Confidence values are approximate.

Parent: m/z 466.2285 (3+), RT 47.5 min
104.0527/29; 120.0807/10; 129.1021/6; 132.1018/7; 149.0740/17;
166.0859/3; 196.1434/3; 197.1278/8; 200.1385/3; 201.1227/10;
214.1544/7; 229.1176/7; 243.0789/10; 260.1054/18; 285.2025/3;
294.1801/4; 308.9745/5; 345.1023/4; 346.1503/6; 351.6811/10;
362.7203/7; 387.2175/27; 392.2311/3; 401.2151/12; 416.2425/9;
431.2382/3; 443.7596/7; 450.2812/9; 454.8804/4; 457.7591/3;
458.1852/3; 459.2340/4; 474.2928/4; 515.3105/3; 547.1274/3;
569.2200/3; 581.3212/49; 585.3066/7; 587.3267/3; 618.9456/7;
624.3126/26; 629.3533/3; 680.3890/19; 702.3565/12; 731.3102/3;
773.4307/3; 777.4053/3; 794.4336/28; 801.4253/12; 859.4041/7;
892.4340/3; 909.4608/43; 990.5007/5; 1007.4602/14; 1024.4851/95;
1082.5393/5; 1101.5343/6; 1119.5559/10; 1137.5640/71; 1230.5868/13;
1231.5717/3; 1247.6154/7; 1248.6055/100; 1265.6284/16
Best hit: MQIDDNVMRKF
ID confidence: 0.99
Mods: none; Formula: C59H97N17O18S2; Calculated mass: 1395.6639 Da; Cleavages seen: 10 of 10; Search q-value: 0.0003; From protein: Monoacylglycerol lipase ABHD2 (ABHD2, P08910); Protein's organism: Homo sapiens
Interpreted peaks:
104.0527/29 "imm(M)"; 120.0807/10 "imm(F)"; 129.1021/6 "unassigned"; 132.1018/7 "unassigned"; 149.0740/17 "unassigned";
166.0859/3 "y1"; 196.1434/3 "unassigned"; 197.1278/8 "unassigned"; 200.1385/3 "unassigned"; 201.1227/10 "internal-ID-CO";
214.1544/7 "unassigned"; 229.1176/7 "internal-ID"; 243.0789/10 "b2-NH3"; 260.1054/18 "b2"; 285.2025/3 "internal-RK";
294.1801/4 "y2"; 308.9745/5 "unassigned"; 345.1023/4 "internal-DDN"; 346.1503/6 "unassigned"; 351.6811/10 "unassigned";
362.7203/7 "unassigned"; 387.2175/27 "internal-VMR"; 392.2311/3 "unassigned"; 401.2151/12 "unassigned"; 416.2425/9 "internal-MRK";
431.2382/3 "unassigned"; 443.7596/7 "unassigned"; 450.2812/9 "y3"; 454.8804/4 "unassigned"; 457.7591/3 "unassigned";
458.1852/3 "internal-IDDN"; 459.2340/4 "unassigned"; 474.2928/4 "unassigned"; 515.3105/3 "internal-VMRK"; 547.1274/3 "unassigned";
569.2200/3 "unassigned"; 581.3212/49 "y4"; 585.3066/7 "unassigned"; 587.3267/3 "unassigned"; 618.9456/7 "unassigned";
624.3126/26 "y10-H2O^2"; 629.3533/3 "unassigned"; 680.3890/19 "y5"; 702.3565/12 "unassigned"; 731.3102/3 "unassigned";
773.4307/3 "unassigned"; 777.4053/3 "y6-NH3"; 794.4336/28 "y6"; 801.4253/12 "unassigned"; 859.4041/7 "unassigned";
892.4340/3 "y7-NH3"; 909.4608/43 "y7"; 990.5007/5 "unassigned"; 1007.4602/14 "y8-NH3"; 1024.4851/95 "y8";
1082.5393/5 "unassigned"; 1101.5343/6 "unassigned"; 1119.5559/10 "y9-H2O"; 1137.5640/71 "y9"; 1230.5868/13 "unassigned";
1231.5717/3 "unassigned"; 1247.6154/7 "y10-H2O"; 1248.6055/100 "y10-NH3"; 1265.6284/16 "y10"

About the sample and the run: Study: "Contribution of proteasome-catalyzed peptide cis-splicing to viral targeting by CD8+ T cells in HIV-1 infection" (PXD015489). This sample is of Homo sapiens origin. The samples were not digested with a protease. Measurements were performed with Orbitrap Fusion Lumos as the instrument.